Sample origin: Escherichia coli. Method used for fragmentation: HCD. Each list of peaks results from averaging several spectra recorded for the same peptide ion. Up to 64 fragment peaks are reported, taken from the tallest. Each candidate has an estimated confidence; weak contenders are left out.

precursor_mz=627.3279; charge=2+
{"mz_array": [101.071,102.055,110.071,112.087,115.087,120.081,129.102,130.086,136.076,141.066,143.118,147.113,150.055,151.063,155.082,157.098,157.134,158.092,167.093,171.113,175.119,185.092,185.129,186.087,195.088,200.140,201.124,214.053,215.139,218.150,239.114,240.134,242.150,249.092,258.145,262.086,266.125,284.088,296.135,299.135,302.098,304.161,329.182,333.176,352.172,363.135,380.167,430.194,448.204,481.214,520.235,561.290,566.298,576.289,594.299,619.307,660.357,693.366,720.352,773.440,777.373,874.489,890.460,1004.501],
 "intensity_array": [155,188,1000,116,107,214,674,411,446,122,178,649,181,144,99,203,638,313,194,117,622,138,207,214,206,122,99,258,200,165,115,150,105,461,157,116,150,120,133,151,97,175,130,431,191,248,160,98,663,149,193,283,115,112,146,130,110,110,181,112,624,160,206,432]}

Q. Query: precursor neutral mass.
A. Subtract 1.00728 from the m/z and multiply the result by 2: 1252.641 Da.

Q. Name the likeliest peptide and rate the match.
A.
1) NAGHTLVIN(+0.98)GEK, probability 0.99

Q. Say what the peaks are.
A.
| m/z | ion |
|---|---|
| 102.055 | immonium E |
| 110.071 | immonium H |
| 129.102 | y1-18 |
| 130.086 | y1-17 |
| 147.113 | y1 |
| 158.092 | a2 |
| 186.087 | b2 |
| 258.145 | y2-18 |
| 266.125 | internal AGH |
| 284.088 | internal N(+0.98)GE-18 |
| 296.135 | internal GHT |
| 302.098 | internal N(+0.98)GE |
| 333.176 | y3 |
| 352.172 | a4 |
| 380.167 | b4 |
| 430.194 | y4-18 |
| 448.204 | y4 |
| 481.214 | b5 |
| 561.290 | y5 |
| 566.298 | a6 |
| 576.289 | b6-18 |
| 594.299 | b6 |
| 660.357 | y6 |
| 693.366 | b7 |
| 773.440 | y7 |
| 874.489 | y8 |